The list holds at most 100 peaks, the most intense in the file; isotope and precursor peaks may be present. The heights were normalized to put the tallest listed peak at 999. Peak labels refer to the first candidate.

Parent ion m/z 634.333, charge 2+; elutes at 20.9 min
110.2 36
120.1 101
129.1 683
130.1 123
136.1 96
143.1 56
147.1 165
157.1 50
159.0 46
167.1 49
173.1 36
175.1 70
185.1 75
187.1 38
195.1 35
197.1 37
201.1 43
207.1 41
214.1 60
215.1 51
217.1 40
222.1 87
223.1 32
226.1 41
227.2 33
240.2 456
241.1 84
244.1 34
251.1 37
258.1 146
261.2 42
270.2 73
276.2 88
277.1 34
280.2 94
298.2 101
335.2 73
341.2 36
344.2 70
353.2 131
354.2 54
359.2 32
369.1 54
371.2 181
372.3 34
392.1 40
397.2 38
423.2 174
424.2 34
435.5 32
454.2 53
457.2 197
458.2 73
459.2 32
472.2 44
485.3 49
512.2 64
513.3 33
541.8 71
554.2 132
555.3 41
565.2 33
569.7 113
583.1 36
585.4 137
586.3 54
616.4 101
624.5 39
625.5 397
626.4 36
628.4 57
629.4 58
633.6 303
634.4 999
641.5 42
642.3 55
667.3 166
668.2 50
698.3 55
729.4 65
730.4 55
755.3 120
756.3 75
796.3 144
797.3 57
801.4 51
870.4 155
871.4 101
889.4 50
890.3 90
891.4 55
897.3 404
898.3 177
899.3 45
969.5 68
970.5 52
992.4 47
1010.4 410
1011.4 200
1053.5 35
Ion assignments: 147.1 -> y1+ | 276.2 -> y2+ | 423.2 -> y3+ | 554.2 -> y4+ | 667.3 -> y5+ | 796.3 -> y6+ | 897.3 -> y7+ | 1010.4 -> y8+ | 258.1 -> b2+ | 371.2 -> b3+ | 472.2 -> b4+ | 129.1 -> y1-H2O+ | 240.2 -> b2-H2O+ | 353.2 -> b3-H2O+ | 454.2 -> b4-H2O+ | 625.5 -> precursor-H2O++ | 120.1 -> immonium F | 372.3 -> b3+ 13C | 424.2 -> y3+ 13C | 555.3 -> y4+ 13C | 668.2 -> y5+ 13C | 797.3 -> y6+ 13C | 898.3 -> y7+ 13C | 1011.4 -> y8+ 13C
Match: EKLTELMFEK
P(correct): 99%
Competing matches: nothing close
Modifications: none | Intensity explained: 43% | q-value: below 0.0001 | Source protein: Brahma associated protein 55kD (Bap55, Q7K012) | Protein positions: 139-148 | Protein's organism: Drosophila melanogaster | Order not fixed by the main ion series: E1-K2

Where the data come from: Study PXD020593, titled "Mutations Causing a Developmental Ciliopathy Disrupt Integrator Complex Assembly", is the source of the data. Species in the dataset: Drosophila melanogaster and Homo sapiens. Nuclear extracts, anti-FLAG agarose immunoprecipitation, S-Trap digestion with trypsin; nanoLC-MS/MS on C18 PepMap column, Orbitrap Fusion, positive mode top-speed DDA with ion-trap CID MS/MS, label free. Recorded for this sample: strain: S2. Digestion of the proteins employed trypsin. The data come from Orbitrap Fusion. MS2 resolution: low (0.5 m/z tolerance).